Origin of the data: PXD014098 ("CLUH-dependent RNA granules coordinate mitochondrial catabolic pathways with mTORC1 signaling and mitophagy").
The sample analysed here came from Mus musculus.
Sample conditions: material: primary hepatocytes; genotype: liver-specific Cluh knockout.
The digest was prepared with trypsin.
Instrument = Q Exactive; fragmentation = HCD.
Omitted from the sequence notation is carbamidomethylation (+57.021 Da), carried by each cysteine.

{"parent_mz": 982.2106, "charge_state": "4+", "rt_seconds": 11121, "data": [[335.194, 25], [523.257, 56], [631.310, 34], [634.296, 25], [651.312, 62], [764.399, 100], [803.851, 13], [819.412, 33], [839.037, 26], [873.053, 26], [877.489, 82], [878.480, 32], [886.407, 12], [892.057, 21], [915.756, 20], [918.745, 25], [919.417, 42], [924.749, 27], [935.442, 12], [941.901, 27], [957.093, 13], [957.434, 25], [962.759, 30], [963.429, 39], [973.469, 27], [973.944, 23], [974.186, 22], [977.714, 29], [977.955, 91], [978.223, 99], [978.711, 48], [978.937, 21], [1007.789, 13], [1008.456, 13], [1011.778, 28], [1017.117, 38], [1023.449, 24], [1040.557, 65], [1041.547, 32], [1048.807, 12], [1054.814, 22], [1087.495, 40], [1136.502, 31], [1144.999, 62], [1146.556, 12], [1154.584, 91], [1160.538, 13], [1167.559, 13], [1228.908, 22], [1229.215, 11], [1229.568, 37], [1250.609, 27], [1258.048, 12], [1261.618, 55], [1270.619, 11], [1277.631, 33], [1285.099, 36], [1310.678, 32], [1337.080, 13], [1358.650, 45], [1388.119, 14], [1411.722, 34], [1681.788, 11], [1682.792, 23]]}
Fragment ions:
y3 +TSK 335.194
y5 +GM 523.257
y6 +Q 651.312
y7 +I 764.399
y8 +L 877.489
y9 +Y 1040.557
y10 +N 1154.584
y12 +GV 1310.678
y13 +T 1411.722
y15++ +PE 819.412
y31+++ 1228.908
b13++ 803.851
b15++ +FE 941.901
b16++ +Y 1023.449
b17++ +K 1087.495
b18++ +D 1144.999
b20++ +PE 1258.048
b20+++ 839.037
b22++ +TG 1337.080
b23+++ +V 924.749
b24+++ +N 962.759
b25+++ +Y 1017.117
b26+++ +L 1054.814
y6-NH3 634.296
b18-NH3++ 1136.502
p-H2O++++ 977.714
p-NH3++++ 977.955
Best match: QITQSGRDFIM(+31.99)HCFEYKDPETGVNYLIQGMTSK
Assignment confidence: fair
Lower-ranked matches: none